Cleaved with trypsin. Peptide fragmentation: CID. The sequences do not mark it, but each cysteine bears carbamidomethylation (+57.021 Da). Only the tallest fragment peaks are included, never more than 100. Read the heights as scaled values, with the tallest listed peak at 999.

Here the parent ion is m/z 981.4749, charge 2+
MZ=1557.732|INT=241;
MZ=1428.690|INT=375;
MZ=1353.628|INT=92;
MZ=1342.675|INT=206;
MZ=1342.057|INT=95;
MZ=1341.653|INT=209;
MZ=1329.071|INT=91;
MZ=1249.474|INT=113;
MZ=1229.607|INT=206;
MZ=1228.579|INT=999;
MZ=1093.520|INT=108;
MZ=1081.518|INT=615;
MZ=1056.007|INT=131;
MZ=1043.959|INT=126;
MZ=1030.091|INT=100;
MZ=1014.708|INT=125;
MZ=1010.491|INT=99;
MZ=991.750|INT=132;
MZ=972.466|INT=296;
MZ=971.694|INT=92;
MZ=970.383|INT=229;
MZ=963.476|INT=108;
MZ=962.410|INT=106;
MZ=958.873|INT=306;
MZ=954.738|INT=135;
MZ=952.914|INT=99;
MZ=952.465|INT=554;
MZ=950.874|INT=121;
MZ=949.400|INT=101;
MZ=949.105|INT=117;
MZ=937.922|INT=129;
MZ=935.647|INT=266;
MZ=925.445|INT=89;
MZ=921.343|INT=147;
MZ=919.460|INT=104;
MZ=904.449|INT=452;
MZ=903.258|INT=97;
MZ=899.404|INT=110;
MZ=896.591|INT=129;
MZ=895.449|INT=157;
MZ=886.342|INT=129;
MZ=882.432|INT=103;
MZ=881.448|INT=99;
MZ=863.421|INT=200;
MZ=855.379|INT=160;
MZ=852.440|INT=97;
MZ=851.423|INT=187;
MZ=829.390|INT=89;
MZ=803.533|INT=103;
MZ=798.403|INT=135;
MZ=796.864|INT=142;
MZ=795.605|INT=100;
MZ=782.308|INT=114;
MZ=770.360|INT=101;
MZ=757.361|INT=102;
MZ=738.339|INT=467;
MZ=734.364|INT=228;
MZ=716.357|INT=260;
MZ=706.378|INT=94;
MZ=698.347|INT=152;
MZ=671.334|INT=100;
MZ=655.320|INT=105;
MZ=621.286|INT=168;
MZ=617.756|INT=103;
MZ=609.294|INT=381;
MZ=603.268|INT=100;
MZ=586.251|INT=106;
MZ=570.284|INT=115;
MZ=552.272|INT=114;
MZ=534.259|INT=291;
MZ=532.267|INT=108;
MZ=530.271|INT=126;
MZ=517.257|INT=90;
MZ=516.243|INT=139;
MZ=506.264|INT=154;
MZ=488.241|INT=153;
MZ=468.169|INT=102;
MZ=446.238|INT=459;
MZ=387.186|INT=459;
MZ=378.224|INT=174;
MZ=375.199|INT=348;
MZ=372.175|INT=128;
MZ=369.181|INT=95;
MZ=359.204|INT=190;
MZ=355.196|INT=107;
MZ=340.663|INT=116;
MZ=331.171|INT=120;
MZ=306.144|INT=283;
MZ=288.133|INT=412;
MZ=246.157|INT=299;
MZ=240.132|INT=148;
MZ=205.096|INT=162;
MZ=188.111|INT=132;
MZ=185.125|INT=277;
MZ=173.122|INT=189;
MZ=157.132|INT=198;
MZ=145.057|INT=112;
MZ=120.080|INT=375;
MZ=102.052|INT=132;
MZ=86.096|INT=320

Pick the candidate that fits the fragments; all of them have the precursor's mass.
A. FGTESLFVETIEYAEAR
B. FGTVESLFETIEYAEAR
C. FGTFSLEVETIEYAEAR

Choice B (FGTVESLFETIEYAEAR). Ion matches (b and y): 12 for A, 20 for B and 13 for C.

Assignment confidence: 0.99
Marked peaks:
1228.579	y10
1081.518	y9
952.465	y8
738.339	y6
446.238	y4
387.186	int(GTVE)
288.133	b3-H2O
609.294	y5
120.080	imm(F)
1428.690	y12
375.199	y3
86.096	imm(L/I)
246.157	y2
972.466	parent-H2O++
534.259	b5
306.144	b3
716.357	b7-H2O
1557.732	y13
734.364	b7
1341.653	y11
863.421	b8-H2O
851.423	y7
621.286	b6
205.096	b2
516.243	b5-H2O
1093.520	b10-H2O
770.360	y13-H2O++
671.334	y11++
603.268	b6-H2O
1010.491	b9
881.448	b8
706.378	a7